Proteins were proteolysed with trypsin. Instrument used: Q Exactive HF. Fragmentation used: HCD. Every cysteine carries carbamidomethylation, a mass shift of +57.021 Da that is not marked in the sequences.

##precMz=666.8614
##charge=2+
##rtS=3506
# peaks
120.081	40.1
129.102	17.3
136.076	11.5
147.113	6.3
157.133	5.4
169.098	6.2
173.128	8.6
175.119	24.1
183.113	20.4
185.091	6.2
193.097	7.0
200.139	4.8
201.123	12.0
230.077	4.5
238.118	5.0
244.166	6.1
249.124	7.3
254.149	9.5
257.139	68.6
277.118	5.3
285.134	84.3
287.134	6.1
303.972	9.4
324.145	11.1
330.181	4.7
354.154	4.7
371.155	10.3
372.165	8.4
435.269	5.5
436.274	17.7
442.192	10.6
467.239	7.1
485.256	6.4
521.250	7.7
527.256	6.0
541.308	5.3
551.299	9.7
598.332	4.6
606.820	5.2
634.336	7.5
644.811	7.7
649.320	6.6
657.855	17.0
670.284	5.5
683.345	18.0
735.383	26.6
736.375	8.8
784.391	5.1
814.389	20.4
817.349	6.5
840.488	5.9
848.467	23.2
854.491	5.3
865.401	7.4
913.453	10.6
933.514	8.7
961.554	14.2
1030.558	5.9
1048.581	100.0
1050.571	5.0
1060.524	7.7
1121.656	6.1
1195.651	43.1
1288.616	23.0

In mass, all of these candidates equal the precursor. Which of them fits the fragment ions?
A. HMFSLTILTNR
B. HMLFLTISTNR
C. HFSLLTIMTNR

Chosen: C (HFSLLTIMTNR).

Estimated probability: 0.99
Peak identities: [(1048.581, "y9+"), (285.134, "b2+"), (257.139, "a2+"), (1195.651, "y10+"), (120.081, "immonium F"), (735.383, "y6+"), (175.119, "y1+"), (848.467, "y7+"), (183.113, "SL-H2O internal"), (657.855, "precursor-H2O++"), (961.554, "y8+"), (201.123, "SL internal"), (173.128, "SL-CO internal"), (372.165, "b3+"), (521.250, "y4+"), (634.336, "y5+"), (467.239, "b4-H2O+"), (485.256, "b4+"), (354.154, "b3-H2O+"), (598.332, "b5+")]